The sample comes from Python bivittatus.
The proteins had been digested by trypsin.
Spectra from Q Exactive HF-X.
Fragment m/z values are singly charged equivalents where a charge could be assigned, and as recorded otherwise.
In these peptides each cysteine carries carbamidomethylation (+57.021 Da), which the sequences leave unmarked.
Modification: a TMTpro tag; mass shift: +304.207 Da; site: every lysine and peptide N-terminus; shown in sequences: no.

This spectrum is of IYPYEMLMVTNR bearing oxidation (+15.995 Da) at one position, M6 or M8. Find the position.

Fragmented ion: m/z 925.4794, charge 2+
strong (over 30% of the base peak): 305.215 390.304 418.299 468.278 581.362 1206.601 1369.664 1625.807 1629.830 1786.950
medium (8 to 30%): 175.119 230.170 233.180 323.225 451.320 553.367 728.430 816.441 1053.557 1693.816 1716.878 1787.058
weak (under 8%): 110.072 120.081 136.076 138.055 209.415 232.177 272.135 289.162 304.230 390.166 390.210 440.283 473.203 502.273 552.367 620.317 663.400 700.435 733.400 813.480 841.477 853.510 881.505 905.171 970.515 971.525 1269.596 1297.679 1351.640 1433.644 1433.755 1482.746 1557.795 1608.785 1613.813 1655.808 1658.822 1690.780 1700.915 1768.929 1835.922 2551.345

The site is M6, that is, IYPYEM[Oxidation]LMVTNR. Evidence: y5 at 620.317 and y6 at 733.400. Fits M6. Does not fit M8.

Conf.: secure, 99%
What each peak is:
136.076,Imm-Y
175.119,y1
272.135,y2-NH3
289.162,y2
305.215,tag ion
390.166,internal-PYE
390.210,y3
390.304,a1
418.299,b1
553.367,a2
581.362,b2
620.317,y5
733.400,y6
813.480,a4
816.441,y7-CH4SO
841.477,b4
970.515,b5
1053.557,b6-CH4SO
1269.596,y10
1297.679,b8-CH4SO
1658.822,b11-NH3